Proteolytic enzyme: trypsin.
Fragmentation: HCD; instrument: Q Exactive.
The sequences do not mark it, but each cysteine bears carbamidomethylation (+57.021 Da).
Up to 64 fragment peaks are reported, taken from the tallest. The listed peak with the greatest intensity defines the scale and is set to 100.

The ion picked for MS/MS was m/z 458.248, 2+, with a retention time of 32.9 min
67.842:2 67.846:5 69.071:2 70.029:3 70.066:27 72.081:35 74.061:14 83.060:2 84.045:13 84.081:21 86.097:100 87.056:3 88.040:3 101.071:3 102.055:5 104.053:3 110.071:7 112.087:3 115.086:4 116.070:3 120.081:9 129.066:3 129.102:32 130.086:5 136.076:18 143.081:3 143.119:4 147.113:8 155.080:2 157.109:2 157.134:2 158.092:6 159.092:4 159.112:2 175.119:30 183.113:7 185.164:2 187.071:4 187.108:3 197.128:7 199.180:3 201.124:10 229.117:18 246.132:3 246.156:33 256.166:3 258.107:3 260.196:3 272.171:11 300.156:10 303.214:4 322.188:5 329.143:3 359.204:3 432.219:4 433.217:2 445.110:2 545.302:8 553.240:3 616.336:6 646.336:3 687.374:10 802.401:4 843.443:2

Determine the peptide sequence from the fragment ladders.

From precursor m/z 458.248 and charge 2+, the neutral mass comes to 914.481 Da.

The y ions, taken from the C-terminus, build up from water plus a proton (19.018):
y1 175.119: +156.101 = R
y2 246.156: +71.037 = A
y? 432.219: +186.063 = a gap that fits W, or A + D, or E + G (order open)
y? 545.302: +113.083 = L/I
y? 616.336: +71.034 = A
y? 687.374: +71.038 = A
y? 802.401: +115.027 = D
Whole peptide (MH+) minus the last y ion: 113.09 = L/I

b series (read from the N-terminus; start 1.007, a proton):
b2 229.117: +228.110 = a gap that fits D + L/I, or E + V, or M + P (order open)
b3 300.156: +71.039 = A

That gives LDAAL<gap 186.063>AR; these steps do not settle the rest. Any L could be I.

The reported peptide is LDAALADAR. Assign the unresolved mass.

The gap of 186.063 is AD, calculated 186.064.
The whole peptide comes to 914.482 Da, against 914.481 measured.

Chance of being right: 0.99
Fragment annotation: y1 = 175.12; y2 = 246.16; y4 = 432.22; y5 = 545.30; y6 = 616.34; y7 = 687.37; y8 = 802.40; b2 = 229.12; b3 = 300.16; y1-H2O = 157.11; y1-NH3 = 158.09; a2 = 201.12; internal AA-CO = 115.09; internal AA = 143.08; internal DA = 187.07; internal AAL = 256.17; internal DAA = 258.11; immonium L/I = 86.10; immonium D = 88.04; immonium R-NH3 = 112.09